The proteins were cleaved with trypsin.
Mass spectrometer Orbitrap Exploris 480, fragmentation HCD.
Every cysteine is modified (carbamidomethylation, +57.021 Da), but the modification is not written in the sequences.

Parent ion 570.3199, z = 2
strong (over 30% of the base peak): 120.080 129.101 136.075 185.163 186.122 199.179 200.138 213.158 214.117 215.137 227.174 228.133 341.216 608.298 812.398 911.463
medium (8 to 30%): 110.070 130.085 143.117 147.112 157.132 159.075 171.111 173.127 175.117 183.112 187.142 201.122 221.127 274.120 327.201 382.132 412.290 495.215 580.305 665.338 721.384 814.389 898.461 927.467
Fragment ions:
185.163 a2
213.158 b2
110.070 H immonium
927.467 y8
814.389 y7
Top hit: VLLIEDHIST
Assignment confidence: very low, 30%
Measured neutral mass: 1138.625 Da